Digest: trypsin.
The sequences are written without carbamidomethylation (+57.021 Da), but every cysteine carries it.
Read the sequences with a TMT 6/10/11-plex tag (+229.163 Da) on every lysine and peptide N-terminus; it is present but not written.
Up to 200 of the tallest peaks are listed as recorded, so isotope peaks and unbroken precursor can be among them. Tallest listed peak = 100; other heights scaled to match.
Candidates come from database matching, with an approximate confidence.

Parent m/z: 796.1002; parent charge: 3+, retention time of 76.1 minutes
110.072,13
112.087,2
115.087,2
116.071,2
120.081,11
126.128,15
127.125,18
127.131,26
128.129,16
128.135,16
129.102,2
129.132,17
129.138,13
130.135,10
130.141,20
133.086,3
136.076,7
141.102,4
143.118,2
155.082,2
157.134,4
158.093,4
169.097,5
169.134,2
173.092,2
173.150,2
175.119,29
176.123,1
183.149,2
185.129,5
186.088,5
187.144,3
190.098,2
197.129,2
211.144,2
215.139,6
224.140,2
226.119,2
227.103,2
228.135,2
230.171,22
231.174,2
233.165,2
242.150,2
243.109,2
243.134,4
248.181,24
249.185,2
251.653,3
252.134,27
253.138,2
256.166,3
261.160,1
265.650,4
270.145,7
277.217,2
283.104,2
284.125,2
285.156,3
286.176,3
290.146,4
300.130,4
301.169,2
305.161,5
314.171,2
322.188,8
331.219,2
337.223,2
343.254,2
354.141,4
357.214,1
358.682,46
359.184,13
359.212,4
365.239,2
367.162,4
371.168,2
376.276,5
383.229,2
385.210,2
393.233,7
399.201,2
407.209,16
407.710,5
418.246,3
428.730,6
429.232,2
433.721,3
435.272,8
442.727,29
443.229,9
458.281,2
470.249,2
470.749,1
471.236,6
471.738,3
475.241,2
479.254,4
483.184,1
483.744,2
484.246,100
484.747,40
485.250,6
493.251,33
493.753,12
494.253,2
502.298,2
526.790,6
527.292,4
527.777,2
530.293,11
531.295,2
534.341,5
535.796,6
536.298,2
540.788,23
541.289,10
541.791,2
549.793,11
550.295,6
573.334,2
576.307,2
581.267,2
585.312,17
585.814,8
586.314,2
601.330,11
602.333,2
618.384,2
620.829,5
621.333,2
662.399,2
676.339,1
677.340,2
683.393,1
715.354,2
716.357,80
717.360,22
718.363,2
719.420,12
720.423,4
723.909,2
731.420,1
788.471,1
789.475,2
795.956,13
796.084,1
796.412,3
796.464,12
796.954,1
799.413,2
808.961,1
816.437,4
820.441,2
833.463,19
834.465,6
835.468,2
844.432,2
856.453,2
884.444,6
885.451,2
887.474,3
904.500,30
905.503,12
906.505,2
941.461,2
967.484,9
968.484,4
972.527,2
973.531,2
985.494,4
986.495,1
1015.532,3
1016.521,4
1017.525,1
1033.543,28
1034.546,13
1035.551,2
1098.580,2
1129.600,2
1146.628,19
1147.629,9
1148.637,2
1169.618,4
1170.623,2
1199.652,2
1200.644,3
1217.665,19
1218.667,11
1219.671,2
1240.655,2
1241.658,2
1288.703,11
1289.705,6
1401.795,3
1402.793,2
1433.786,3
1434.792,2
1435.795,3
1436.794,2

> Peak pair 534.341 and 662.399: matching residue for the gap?
The spacing comes out at 128.058. That corresponds to glutamine (Q), residue mass 128.059.

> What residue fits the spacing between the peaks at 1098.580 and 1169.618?
Observed difference: 71.038. Matching residue: alanine (A). Residue mass: 71.037.

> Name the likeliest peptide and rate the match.
YHADPATLAALEANGQVLFR - 99%

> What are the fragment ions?
110.072 -> imm. H; 112.087 -> imm. R-NH3; 120.081 -> imm. F; 126.128 -> tag reporter; 127.125 -> tag reporter; 127.131 -> tag reporter; 128.129 -> tag reporter; 128.135 -> tag reporter; 129.132 -> tag reporter; 129.138 -> tag reporter; 130.135 -> tag reporter; 130.141 -> tag reporter; 136.076 -> imm. Y; 141.102 -> PA-CO internal; 155.082 -> AT-H2O internal; 157.134 -> LA-CO internal; 158.093 -> y1-NH3; 169.097 -> PA internal; 173.092 -> AT internal; 175.119 -> y1; 176.123 -> y1 isotope; 185.129 -> LA internal; 186.088 -> AN internal; 187.144 -> TL-CO internal; 197.129 -> TL-H2O internal; 215.139 -> TL internal; 228.135 -> QV internal; 230.171 -> cleaved tag; 231.174 -> cleaved tag isotope; 233.165 -> LF-CO internal; 243.109 -> ANG internal; 243.134 -> LE internal; 252.134 -> PAT-H2O internal; 253.138 -> PAT-H2O internal isotope; 256.166 -> LAA internal; 261.160 -> LF internal; 265.650 -> b2++; 270.145 -> PAT internal; 284.125 -> ADP internal; 285.156 -> GQV internal; 286.176 -> ATL internal; 300.130 -> NGQ internal; 301.169 -> b3++; 305.161 -> y2-NH3; 314.171 -> ALE internal; 322.188 -> y2; 357.214 -> ATLA internal; 358.682 -> b4++; 359.184 -> b4++ isotope; 365.239 -> a1; 371.168 -> ANGQ internal; 383.229 -> PATL internal; 385.210 -> AALE internal; 393.233 -> b1; 399.201 -> NGQV internal; 407.209 -> b5++; 407.710 -> b5++ isotope; 418.246 -> y3-NH3; 433.721 -> b6-H2O++; 435.272 -> y3; 442.727 -> b6++; 443.229 -> b6++ isotope; 484.246 -> b7-H2O++; 484.747 -> b7-H2O++ isotope; 485.250 -> b7-H2O++ 2nd isotope; 493.251 -> b7++; 493.753 -> b7++ isotope; 494.253 -> b7++ 2nd isotope; 502.298 -> a2; 530.293 -> b2; 531.295 -> b2 isotope; 534.341 -> y4; 540.788 -> b8-H2O++; 541.289 -> b8-H2O++ isotope; 541.791 -> b8-H2O++ 2nd isotope; 549.793 -> b8++; 550.295 -> b8++ isotope; 573.334 -> a3; 576.307 -> b9-H2O++; 585.312 -> b9++; 585.814 -> b9++ isotope; 586.314 -> b9++ 2nd isotope; 601.330 -> b3; 602.333 -> b3 isotope; 620.829 -> b10++; 621.333 -> b10++ isotope; 662.399 -> y5; 716.357 -> b4; 717.360 -> b4 isotope; 718.363 -> b4 2nd isotope; 719.420 -> y6; 720.423 -> y6 isotope; 816.437 -> y7-NH3; 833.463 -> y7; 834.465 -> y7 isotope; 835.468 -> y7 2nd isotope; 856.453 -> a6; 884.444 -> b6; 885.451 -> b6 isotope; 887.474 -> y8-NH3; 904.500 -> y8; 905.503 -> y8 isotope; 906.505 -> y8 2nd isotope; 967.484 -> b7-H2O; 968.484 -> b7-H2O isotope; 985.494 -> b7; 986.495 -> b7 isotope; 1015.532 -> y9-H2O; 1016.521 -> y9-NH3; 1017.525 -> y9-NH3 isotope; 1033.543 -> y9; 1034.546 -> y9 isotope; 1035.551 -> y9 2nd isotope; 1098.580 -> b8; 1129.600 -> y10-NH3; 1146.628 -> y10; 1147.629 -> y10 isotope; 1148.637 -> y10 2nd isotope; 1169.618 -> b9; 1170.623 -> b9 isotope; 1199.652 -> y11-H2O; 1200.644 -> y11-NH3; 1217.665 -> y11; 1218.667 -> y11 isotope; 1219.671 -> y11 2nd isotope; 1240.655 -> b10; 1241.658 -> b10 isotope; 1288.703 -> y12; 1289.705 -> y12 isotope; 1401.795 -> y13; 1402.793 -> y13 isotope

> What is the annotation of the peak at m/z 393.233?
m/z 393.233 represents b1, namely the first residue (Y), charge 1+.

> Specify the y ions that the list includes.
y1, y2, y3, y4, y5, y6, y7, y8, y9, y10, y11, y12 and y13.

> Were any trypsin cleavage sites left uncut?
No missed cleavages.